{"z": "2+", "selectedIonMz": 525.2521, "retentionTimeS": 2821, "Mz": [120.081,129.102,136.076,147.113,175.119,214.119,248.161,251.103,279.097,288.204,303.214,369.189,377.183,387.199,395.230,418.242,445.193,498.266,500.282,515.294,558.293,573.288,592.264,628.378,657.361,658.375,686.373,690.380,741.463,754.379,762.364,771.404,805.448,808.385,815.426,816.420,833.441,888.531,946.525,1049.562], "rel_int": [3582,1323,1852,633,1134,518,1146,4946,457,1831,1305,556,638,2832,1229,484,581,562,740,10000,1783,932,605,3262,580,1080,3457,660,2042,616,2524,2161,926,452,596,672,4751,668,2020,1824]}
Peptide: DYNVYFTK
ID confidence: confident
Modified residues: none
Calculated mass: 1048.4866 Da
Intensity explained: 31%
Bonds covered: 6 of 7
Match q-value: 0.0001
Source protein: Selenium metabolism protein YedF (yedF, A0A0B7GUF4)
Protein positions: 62-69
Stretches of unproven order: D1-Y2
Marked peaks: 120.081 [immonium F] | 129.102 [y1-H2O] | 136.076 [immonium Y] | 147.113 [y1] | 248.161 [y2] | 251.103 [a2] | 279.097 [b2] | 377.183 [int(YNV)] | 395.230 [y3] | 558.293 [y4] | 657.361 [y5] | 754.379 [y6-NH3] | 771.404 [y6]

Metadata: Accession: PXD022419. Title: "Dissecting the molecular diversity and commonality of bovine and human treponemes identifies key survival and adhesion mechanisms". Sample details: organism: Treponema phagedenis; material: cell pellet. Protein cleavage by trypsin. Spectra from Q Exactive.